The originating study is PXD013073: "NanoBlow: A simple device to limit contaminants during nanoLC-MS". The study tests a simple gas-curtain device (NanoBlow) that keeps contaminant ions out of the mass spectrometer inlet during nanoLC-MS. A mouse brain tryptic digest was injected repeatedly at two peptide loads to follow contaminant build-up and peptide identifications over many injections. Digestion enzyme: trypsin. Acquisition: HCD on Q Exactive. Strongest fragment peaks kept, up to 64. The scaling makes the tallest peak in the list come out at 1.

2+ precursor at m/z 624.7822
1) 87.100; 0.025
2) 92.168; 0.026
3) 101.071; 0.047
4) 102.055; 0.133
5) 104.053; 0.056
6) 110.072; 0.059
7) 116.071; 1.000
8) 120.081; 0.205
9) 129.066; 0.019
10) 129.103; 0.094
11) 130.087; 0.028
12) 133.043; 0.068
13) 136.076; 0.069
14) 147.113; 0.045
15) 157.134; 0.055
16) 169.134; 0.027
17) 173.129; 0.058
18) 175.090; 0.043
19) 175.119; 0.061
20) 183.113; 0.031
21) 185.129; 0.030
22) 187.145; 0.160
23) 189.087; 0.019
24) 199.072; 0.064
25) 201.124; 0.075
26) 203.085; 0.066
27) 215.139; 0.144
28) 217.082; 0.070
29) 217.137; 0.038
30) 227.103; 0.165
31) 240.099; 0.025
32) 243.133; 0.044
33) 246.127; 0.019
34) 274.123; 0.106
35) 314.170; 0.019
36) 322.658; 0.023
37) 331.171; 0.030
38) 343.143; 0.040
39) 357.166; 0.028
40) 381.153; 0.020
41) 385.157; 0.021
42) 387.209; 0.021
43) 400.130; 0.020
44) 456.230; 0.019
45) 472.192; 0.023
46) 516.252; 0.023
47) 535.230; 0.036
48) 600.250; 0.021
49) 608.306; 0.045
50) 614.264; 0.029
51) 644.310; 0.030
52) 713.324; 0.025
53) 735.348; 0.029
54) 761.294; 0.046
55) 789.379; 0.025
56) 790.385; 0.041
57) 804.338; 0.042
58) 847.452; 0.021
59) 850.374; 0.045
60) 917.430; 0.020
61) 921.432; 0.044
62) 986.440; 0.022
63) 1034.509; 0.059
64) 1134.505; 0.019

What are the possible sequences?
#1 MAALEQC[Carbamidomethyl]LSEP (99%)

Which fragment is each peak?
101.071	imm Q
102.055	imm E
104.053	imm M
116.071	y1
133.043	imm C(cam)
175.090	a2
203.085	b2
227.103	y2-H2O
246.127	a3
274.123	b3
314.170	internal-ALE
387.209	b4
516.252	b5
644.310	b6
804.338	b7
917.430	b8
986.440	b9-H2O

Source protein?
Neurochondrin (Ncdn, Q9Z0E0), residues 719 to 729.